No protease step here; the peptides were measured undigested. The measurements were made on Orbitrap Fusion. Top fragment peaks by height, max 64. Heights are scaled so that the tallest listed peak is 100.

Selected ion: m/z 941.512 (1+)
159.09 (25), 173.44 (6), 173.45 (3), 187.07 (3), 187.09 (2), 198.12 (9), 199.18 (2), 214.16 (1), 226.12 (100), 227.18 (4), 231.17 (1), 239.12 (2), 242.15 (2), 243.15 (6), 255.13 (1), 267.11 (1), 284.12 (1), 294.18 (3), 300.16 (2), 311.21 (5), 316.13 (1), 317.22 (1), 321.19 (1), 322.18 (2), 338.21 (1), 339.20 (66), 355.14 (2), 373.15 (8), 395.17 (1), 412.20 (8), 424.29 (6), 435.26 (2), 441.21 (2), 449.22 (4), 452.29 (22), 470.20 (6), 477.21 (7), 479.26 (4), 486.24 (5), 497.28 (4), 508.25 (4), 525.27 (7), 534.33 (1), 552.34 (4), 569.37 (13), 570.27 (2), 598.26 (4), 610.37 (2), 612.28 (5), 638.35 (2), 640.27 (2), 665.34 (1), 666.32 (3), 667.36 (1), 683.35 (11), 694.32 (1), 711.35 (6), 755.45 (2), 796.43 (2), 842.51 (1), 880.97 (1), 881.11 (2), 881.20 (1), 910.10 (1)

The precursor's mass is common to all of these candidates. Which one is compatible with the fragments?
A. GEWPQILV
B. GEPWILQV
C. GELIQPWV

A: GEWPQILV. Count of matched b and y ions: 8 for A, 4 for B and 4 for C.

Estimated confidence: confident
Peak identities: 159.09 [Imm-W], 569.37 [y5+], 683.35 [a6+], 373.15 [b3+], 470.20 [b4+], 711.35 [b6+], 552.34 [y5-NH3+], 598.26 [b5+], 187.07 [b2+], 755.45 [y6+], 570.27 [a5+], 694.32 [b6-NH3+], 231.17 [y2+]